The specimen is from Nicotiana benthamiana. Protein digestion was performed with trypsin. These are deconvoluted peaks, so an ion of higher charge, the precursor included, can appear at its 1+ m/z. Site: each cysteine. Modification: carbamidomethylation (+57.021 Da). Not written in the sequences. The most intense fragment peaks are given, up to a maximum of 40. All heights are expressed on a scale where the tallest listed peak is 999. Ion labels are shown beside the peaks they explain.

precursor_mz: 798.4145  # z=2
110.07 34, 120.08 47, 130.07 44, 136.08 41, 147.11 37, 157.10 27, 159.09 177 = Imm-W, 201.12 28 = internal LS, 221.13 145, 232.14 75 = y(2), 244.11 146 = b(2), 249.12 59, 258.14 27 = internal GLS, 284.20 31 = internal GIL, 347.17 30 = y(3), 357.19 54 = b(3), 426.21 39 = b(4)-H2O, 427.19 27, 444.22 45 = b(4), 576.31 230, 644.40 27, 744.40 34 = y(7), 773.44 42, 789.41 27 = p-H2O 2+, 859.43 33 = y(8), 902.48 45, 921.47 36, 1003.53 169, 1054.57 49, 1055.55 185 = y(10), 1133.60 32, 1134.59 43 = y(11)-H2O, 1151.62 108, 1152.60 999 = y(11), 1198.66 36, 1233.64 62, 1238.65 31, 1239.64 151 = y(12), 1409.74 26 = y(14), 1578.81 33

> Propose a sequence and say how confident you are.
WGLSPPVDNGILN[Deamidated]GR
Match probability: 0.95

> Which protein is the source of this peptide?
Topless-related protein 3-like isoform X1 (LOC104218047, A0A1U7VWG1, Nicotiana sylvestris), residues 1101 to 1115; it is shared, with other genes numbering 2.